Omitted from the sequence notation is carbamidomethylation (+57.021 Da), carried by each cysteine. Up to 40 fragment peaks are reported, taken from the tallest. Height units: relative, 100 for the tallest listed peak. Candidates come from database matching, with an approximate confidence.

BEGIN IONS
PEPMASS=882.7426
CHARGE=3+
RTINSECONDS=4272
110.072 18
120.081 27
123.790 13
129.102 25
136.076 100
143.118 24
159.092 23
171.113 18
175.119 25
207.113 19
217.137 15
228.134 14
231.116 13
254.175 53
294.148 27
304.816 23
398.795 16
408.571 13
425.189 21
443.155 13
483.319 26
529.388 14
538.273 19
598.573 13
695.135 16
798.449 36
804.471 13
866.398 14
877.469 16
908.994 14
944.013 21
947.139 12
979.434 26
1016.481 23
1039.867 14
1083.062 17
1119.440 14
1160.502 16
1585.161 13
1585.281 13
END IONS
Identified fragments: 110.072 is immonium H; 129.102 is y1-18; 136.076 is immonium Y; 231.116 is b2; 294.148 is y2; 425.189 is y3; 538.273 is y4; 866.398 is b15(2+); 979.434 is b9-18; 1016.481 is y8; 1160.502 is b10
Interpretation: VMELHNDGTYVEEITDYVLMM(+15.99)K, probability 0.85
Modified residues: oxidation on M21 | Explained intensity: 36% | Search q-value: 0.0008 | Protein: Glutarate 2-hydroxylase (glaH, Q8X954) | Order not fixed by the main ion series: V1-M2, E3-Y10, V11-I14, D16-V18, M21-K22

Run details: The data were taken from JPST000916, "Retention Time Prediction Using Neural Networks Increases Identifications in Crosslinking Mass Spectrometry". The origin of the sample is Escherichia coli. Sample details: strain: K-12 BW25113; material: cell lysate (soluble high molecular weight proteome); treatment: crosslinked with disuccinimidyl suberate; extract: SEC fractions pooled, SCX and hSAX fractionation; fraction: SCX 18, hSAX 10. Proteolysis: trypsin. MS instrument: Q Exactive.